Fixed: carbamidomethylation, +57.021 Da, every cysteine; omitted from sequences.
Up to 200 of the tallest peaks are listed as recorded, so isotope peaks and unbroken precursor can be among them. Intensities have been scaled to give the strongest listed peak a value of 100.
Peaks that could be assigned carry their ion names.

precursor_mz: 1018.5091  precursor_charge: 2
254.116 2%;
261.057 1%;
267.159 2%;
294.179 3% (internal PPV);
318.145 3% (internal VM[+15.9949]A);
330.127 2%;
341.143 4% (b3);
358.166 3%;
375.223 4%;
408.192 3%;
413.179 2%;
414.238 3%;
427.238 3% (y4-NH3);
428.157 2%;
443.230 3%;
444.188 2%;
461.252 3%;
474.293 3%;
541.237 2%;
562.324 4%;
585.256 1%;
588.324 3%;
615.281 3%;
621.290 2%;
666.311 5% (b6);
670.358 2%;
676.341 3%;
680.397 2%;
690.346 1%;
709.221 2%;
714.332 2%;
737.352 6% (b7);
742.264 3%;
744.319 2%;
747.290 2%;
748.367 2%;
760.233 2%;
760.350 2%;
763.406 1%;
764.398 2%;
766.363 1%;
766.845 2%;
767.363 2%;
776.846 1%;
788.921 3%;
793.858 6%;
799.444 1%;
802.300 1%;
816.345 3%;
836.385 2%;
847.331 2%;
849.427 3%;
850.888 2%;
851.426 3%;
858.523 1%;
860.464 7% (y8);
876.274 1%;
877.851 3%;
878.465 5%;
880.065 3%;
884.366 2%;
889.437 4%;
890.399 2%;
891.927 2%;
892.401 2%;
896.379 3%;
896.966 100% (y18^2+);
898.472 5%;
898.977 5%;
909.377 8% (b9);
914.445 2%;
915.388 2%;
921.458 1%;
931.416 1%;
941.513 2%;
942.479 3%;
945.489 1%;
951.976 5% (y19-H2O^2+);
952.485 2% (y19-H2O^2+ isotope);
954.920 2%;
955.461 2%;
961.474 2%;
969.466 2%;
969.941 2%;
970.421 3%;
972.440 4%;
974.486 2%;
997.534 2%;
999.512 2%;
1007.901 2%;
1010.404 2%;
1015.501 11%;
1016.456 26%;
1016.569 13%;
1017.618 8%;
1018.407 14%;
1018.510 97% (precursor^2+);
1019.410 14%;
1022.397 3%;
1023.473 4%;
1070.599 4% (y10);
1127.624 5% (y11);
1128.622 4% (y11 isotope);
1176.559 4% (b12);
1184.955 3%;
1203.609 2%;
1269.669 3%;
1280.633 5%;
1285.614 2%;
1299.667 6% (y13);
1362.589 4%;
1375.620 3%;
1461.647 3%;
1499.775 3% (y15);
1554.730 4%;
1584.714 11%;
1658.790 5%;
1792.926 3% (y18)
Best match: DQPPVEAGDGPIGLVM[+15.9949]APTR
Confidence: fairly high, 90%
Mods: oxidation on M16
Precursor mass error: -0.4 ppm
Intensity explained: 46%
Backbone bonds with an ion: 8 of 19
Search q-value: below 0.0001

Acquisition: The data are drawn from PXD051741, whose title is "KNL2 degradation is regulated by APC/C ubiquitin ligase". Sample from Arabidopsis thaliana. Sample conditions: extract: IgG bead affinity purification, in-gel tryptic digest. The protease here was trypsin. Source instrument: maXis.